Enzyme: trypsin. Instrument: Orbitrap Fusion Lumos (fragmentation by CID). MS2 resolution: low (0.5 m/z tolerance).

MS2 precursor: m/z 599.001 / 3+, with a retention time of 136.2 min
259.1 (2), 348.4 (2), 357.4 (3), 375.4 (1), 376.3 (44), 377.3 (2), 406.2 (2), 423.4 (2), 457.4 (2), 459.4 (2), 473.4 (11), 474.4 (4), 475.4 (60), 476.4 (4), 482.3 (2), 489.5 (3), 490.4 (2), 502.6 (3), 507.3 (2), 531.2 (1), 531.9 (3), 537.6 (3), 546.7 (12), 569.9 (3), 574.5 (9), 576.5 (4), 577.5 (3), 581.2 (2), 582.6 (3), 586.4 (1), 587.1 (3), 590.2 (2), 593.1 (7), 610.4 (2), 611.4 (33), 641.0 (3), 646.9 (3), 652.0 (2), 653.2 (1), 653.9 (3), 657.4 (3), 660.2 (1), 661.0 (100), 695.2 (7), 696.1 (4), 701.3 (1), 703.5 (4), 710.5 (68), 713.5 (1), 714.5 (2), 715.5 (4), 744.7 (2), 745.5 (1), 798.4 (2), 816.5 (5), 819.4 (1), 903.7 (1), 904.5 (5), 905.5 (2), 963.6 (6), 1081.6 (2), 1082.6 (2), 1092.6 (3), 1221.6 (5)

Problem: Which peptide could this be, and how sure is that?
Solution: [TMT6plex]-ENLETFEEVVK[TMT6plex] [99%]

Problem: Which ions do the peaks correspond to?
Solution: 661.0: b9++, 710.5: b10++, 475.4: y2, 376.3: y1, 611.4: b8++, 546.7: b7++, 473.4: b6-H2O++ or b2, 574.5: y3, 963.6: b6, 1221.6: b8, 816.5: b5, 715.5: b4, 476.4: y2 iso1, 703.5: y4, 531.9: y7-H2O++, 1092.6: b7, 377.3: y1 iso1, 586.4: b3